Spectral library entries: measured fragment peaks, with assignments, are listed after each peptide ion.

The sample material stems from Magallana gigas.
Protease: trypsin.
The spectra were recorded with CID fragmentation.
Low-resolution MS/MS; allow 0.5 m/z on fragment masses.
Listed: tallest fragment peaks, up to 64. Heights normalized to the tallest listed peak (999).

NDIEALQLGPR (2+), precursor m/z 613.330
272.3 314 y_2
329.3 667 y_3
343.3 425 b_3
442.4 415 y_4
460.1 999
460.9 403
472.3 194 b_4
498.7 166
505.7 114
532.3 214
535.4 91
538.3 143
543.3 191 b_5
561.1 100
562.3 183
563.4 149
565.9 94
570.4 462 y_5
587.5 91
591.6 92
594.7 151
595.5 395
596.5 319
597.7 104
601.3 268
603.7 409
604.7 993 precursor-H2O(2+)
606.5 92
656.4 286 b_6
662.4 256
663.3 839
676.4 112
683.5 385 y_6
684.5 125 y_6 13C
691.6 247
708.6 93
712.5 134
720.4 739
725.0 93
726.0 118
754.5 430 y_7
755.5 150 y_7 13C
775.6 115
784.3 287
789.2 105
795.8 113
796.7 103
810.5 220
812.2 374
814.4 95
832.5 95
833.6 171
834.6 125
880.4 173
883.5 835 y_8
884.5 179 y_8 13C
897.5 829 b_8
898.6 135 b_8 13C
918.4 336
919.5 318
920.4 132
954.5 408 b_9
955.5 154 b_9 13C
996.6 180 y_9
Estimated confidence: firm, 99%